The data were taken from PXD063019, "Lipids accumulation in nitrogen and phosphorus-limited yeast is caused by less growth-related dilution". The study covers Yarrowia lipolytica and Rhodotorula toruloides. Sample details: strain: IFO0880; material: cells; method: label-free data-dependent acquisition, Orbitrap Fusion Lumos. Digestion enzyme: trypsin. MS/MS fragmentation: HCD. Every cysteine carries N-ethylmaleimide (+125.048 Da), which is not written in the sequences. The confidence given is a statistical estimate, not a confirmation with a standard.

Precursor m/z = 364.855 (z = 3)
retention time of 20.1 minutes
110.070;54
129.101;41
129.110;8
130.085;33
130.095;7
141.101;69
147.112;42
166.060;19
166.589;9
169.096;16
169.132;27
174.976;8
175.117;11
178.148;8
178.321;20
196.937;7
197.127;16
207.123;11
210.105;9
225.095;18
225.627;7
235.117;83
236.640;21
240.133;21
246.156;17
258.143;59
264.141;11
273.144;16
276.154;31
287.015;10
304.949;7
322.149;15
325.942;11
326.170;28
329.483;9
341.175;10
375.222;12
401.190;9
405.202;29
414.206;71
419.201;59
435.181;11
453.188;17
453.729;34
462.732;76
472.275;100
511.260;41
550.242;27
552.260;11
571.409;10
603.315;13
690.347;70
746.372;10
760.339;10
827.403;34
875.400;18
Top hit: APPHSMPVEK
Confidence: 99%
Mods: none; Formula: C48H77N13O14S; Calculated monoisotopic mass: 1091.5434 Da; Backbone bonds with an ion: 9 of 9
Peak assignments:
y1 +K	147.112
y2 +E	276.154
y3 +V	375.222
y4 +P	472.275
y4 2+	236.640
y5 +M	603.315
y6 +S	690.347
y7 +H	827.403
y7 2+	414.206
y8 2+ +P	462.732
y9 2+ +P	511.260
y9 3+	341.175
b2 +AP	169.096
y1-H2O	129.101
y1-NH3	130.085
y2-H2O	258.143
y7-H2O 2+	405.202
y8-H2O 2+	453.729
a2	141.101
int. PV-CO	169.132
int. PV	197.127
int. PH-CO	207.123
int. HS	225.095
int. PH	235.117
int. PHS	322.149
int. PVE	326.170
int. PPHS	419.201
int. PHSM	453.188
int. PPHSM	550.242
imm H	110.070